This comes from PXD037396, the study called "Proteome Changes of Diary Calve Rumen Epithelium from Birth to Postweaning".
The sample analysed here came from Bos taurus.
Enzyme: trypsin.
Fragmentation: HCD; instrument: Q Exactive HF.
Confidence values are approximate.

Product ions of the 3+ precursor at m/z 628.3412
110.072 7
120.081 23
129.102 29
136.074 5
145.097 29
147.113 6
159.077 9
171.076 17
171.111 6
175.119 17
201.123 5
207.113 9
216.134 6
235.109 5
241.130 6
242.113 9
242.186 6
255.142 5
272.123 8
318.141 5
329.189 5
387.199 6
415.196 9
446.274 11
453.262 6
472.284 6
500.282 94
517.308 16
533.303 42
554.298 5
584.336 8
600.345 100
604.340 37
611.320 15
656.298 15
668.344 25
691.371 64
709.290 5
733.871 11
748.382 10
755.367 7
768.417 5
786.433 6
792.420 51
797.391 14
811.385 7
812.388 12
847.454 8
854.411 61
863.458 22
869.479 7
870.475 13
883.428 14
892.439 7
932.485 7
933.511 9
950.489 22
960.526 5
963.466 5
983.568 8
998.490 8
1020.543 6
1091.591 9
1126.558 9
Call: KLKPTMSFSATSASSLAR (confident, 99%)
Formula: C81H139N23O26S | Calculated monoisotopic mass: 1881.9982 Da | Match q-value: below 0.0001 | Measured neutral mass: 1882.002 Da | Stretches of unproven order: K1-L2, K3-F8, S15-A17
Ion assignments: imm. F at 120.08, y1 at 175.12, b2 at 242.19, y4 at 446.27, y5 at 533.30, y6 at 604.34, y7 at 691.37, y8 at 792.42, y9 at 863.46, y10-H2O at 932.49, y10 at 950.49, b10 at 1091.59